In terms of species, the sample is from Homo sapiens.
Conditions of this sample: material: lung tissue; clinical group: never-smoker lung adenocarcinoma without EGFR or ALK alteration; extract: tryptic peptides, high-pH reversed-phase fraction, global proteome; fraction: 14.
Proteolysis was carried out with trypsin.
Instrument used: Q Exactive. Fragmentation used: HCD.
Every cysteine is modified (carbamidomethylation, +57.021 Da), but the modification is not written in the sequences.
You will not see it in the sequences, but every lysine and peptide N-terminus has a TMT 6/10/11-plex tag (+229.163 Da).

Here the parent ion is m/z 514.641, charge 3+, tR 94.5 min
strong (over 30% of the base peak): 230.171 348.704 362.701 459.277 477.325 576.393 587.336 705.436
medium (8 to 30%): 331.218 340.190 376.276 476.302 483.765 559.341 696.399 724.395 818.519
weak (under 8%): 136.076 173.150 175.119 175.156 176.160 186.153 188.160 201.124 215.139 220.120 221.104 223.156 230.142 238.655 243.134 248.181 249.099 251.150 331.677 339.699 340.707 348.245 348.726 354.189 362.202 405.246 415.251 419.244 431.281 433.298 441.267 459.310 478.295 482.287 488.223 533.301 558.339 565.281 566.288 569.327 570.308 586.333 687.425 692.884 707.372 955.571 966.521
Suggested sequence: TQQHLEVTK [99%]
Modified residues: only the fixed ones | Elemental formula: C62[13C]8H118N16[15N]2O20 | Calculated monoisotopic mass: 1540.8979 Da | Share of listed intensity explained: 75% | Cleavages seen: 8 of 8 | Protein's organism: Homo sapiens | Neutral mass: 1540.901 Da
Fragment ions: [(201.12, "VT internal"), (215.14, "LE-CO internal"), (223.16, "HL-CO internal"), (230.17, "whole tag"), (243.13, "LE internal"), (251.15, "HL internal"), (331.22, "b1"), (354.19, "b4-NH3 2+"), (362.70, "b4 2+"), (376.28, "y1"), (419.24, "b5 2+"), (431.28, "a2"), (441.27, "b2-H2O"), (459.28, "b2"), (459.31, "y2-H2O"), (477.33, "y2"), (478.30, "y6 2+"), (483.77, "b6 2+"), (533.30, "b7 2+"), (559.34, "a3"), (569.33, "b3-H2O"), (570.31, "b3-NH3"), (576.39, "y3"), (587.34, "b3"), (687.43, "y4-H2O"), (696.40, "a4"), (705.44, "y4"), (707.37, "b4-NH3"), (724.40, "b4"), (818.52, "y5"), (955.57, "y6"), (966.52, "b6")]